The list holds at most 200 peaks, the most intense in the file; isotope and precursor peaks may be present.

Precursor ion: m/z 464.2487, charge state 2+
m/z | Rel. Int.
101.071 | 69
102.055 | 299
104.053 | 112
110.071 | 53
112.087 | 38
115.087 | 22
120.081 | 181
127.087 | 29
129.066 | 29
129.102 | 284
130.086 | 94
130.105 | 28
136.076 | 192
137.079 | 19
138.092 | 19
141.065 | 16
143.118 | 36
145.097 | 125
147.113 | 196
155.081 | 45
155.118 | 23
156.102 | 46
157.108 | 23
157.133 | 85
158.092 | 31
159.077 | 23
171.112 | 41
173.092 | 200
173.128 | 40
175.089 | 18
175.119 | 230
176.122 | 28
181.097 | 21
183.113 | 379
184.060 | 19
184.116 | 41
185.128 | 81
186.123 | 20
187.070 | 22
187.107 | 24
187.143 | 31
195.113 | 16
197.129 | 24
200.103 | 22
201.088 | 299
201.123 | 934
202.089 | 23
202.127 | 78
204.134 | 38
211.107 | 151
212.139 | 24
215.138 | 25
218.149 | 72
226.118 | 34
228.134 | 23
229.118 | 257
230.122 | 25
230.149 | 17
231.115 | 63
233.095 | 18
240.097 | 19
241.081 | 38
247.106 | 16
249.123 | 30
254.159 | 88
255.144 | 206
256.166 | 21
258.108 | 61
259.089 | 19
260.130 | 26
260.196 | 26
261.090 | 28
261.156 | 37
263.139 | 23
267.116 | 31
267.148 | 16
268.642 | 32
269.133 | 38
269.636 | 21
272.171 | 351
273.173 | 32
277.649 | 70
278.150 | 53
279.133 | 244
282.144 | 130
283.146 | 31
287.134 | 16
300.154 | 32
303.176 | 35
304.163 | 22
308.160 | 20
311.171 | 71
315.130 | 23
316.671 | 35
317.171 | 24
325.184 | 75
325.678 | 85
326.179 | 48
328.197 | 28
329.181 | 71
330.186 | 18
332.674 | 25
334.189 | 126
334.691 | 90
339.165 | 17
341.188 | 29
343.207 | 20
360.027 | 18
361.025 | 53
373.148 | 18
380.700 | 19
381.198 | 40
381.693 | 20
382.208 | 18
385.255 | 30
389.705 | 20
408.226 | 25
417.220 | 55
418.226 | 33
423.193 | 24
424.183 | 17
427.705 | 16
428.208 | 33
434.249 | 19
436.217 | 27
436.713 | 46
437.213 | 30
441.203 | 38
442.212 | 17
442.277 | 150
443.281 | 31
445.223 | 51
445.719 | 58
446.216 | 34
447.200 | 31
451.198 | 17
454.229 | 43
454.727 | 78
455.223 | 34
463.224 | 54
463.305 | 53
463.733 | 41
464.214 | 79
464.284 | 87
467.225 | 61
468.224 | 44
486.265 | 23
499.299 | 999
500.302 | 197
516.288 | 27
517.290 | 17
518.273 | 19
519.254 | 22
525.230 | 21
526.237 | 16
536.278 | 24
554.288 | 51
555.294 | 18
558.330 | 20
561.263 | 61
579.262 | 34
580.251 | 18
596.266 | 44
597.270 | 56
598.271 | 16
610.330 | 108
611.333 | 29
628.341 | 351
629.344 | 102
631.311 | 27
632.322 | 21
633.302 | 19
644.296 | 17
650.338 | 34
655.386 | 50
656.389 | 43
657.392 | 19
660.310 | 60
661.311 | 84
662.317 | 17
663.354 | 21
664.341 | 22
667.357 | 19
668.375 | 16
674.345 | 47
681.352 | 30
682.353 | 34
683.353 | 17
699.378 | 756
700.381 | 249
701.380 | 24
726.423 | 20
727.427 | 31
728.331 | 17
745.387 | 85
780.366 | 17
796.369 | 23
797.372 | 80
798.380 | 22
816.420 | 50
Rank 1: EVAEGGLPR [confident, 99%]
Modifications: none
Theoretical neutral mass: 926.4821 Da
Explained intensity: 50%
Bond coverage: 7 of 8
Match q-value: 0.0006
Organism: Homo sapiens
Neutral mass: 926.483 Da
Residues the ladder does not order: E1-V2
Peak annotations: 499.299 is y5+ | 201.123 is a2+ | 699.378 is y7+ | 272.171 is y2+ | 628.341 is y6+ | 201.088 is internal AE | 102.055 is a1+ | 229.118 is b2+ | 700.381 is y7+ M+1 | 175.119 is y1+ | 255.144 is y2-NH3+ | 173.092 is internal AE-CO | 500.302 is y5+ M+1 | 211.107 is b2-H2O+ | 442.277 is y4+ | 282.144 is b3-H2O+ | 610.330 is y6-H2O+ | 629.344 is y6+ M+1 | 254.159 is y2-H2O+ | 202.127 is a2+ M+1 | 325.184 is internal GGLP | 258.108 is internal AEG | 171.112 is internal VA | 112.087 is R-NH3 immonium | 143.118 is internal VA-CO | 682.353 is y7-NH3+ | 273.173 is y2+ M+1 | 300.154 is b3+ | 283.146 is b3-H2O+ M+1 | 443.281 is y4+ M+1 | 158.092 is y1-NH3+ | 385.255 is y3+ | 341.188 is y7-H2O++ | 611.333 is y6-H2O+ M+1 | 176.122 is y1+ M+1 | 230.122 is b2+ M+1 | 701.380 is y7+ M+2 | 157.108 is y1-H2O+ | 159.077 is internal EG-CO | 315.130 is internal AEGG | 202.089 is internal AE M+1 | 228.134 is internal GGL | 187.070 is internal EG | 525.230 is b6-H2O+ | 240.097 is internal AEG-H2O | 683.353 is y7-NH3+ M+1

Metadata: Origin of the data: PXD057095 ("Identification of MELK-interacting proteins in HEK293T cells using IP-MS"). organism=Homo sapiens. The sample: strain: HEK293T; material: cell lysate; extract: anti-FLAG immunoprecipitate, 3×FLAG peptide eluate; time: 48 h after transfection. Proteolysis was carried out with trypsin. Instrument and fragmentation method: Q Exactive HF, HCD.